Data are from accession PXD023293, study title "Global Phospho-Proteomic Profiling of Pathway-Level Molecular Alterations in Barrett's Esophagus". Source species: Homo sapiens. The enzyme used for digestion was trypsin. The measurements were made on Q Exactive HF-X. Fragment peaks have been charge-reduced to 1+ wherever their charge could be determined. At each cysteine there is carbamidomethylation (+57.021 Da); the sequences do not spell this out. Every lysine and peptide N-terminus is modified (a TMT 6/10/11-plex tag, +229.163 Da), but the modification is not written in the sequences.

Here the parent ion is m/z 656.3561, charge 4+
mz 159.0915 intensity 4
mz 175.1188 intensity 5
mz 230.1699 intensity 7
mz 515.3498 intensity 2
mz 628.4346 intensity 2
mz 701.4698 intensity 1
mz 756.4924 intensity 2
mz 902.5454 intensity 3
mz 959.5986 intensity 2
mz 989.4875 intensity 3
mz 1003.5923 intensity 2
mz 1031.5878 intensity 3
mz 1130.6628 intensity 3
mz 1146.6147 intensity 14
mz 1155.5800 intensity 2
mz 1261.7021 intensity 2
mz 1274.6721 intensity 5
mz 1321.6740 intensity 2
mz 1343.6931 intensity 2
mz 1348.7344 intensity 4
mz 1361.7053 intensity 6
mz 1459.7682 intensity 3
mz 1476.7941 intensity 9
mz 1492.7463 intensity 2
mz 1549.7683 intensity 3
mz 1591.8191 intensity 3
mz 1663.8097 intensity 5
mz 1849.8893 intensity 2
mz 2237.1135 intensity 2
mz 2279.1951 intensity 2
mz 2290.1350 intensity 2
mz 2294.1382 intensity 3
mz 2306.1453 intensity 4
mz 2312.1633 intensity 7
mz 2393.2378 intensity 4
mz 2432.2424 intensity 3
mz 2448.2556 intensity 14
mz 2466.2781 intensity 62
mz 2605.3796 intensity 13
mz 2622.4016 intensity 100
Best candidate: NKSNEDQSMGNWQIKR (0.99)
PTMs: only the fixed ones
Elemental formula: C103[13C]12H187N30[15N]3O34S
Precursor error: +0.0 ppm
Share of listed intensity explained: 62%
Bonds covered: 12 of 15
Protein's organism: Homo sapiens
Order taken from the database: S3-N4, Q13-K15
Matched peaks:
159.09  imm. W
175.12  y1
230.17  whole tag
515.35  y2-NH3
628.43  y3-NH3
701.47  b2
756.49  y4-NH3
902.55  b4
959.60  y5
1003.59  a5
1031.59  b5
1130.66  y7
1146.61  b6
1261.70  y8
1274.67  b7
1343.69  b8-H2O
1348.73  y9
1361.71  b8
1459.77  y10-NH3
1476.79  y10
1492.75  b9
1549.77  b10
1591.82  y11
1663.81  b11
1849.89  b12
2279.20  y15
2622.40  parent